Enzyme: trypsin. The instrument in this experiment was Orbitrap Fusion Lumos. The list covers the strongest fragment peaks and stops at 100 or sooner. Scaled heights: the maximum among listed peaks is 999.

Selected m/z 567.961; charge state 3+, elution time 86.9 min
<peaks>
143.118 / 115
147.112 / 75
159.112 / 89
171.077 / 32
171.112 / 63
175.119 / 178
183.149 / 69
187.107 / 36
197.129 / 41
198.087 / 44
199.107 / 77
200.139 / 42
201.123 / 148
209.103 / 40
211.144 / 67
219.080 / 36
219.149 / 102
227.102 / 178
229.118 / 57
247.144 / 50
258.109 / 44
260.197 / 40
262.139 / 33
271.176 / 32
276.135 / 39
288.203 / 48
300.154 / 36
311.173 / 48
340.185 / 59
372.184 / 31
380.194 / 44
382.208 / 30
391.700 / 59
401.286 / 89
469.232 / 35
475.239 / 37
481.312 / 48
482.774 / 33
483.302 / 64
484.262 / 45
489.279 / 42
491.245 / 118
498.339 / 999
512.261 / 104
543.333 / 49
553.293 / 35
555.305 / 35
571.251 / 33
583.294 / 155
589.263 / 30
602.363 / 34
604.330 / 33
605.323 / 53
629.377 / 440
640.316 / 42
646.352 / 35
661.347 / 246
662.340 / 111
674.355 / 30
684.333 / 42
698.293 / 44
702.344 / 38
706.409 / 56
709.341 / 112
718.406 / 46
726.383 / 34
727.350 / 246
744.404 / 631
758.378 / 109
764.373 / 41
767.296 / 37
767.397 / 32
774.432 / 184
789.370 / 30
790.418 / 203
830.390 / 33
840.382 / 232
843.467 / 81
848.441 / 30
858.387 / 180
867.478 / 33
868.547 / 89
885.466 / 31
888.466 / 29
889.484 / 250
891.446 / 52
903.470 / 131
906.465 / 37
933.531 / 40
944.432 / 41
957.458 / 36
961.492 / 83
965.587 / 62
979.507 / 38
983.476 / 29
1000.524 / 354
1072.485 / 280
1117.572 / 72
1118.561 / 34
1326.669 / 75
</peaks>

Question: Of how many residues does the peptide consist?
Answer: It contains 16 residues.

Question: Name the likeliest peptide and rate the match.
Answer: VAEGMTLPELGLTQDK (99%)

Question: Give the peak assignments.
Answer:
* 143.12 = a2
* 147.11 = y1
* 171.11 = b2
* 262.14 = y2
* 300.15 = b3
* 372.18 = y3-H2O
* 491.25 = y4
* 571.25 = b6-H2O
* 589.26 = b6
* 604.33 = y5
* 661.35 = y6
* 674.36 = a7
* 684.33 = b7-H2O
* 702.34 = b7
* 774.43 = y7
* 885.47 = y8-H2O
* 903.47 = y8
* 1000.52 = y9
Probably mixed in: GAFVHAGSMVDMPLLR (3+), giving y1 175.12, b3 276.14, y2 288.20, y3 401.29, y4 498.34, b5 512.26, b6 583.29, y5 629.38, b7 640.32, b8 727.35, y6 744.40, y7 843.47, b9 858.39, b10 957.46, b11 1072.49, y10 1118.56, y12 1326.67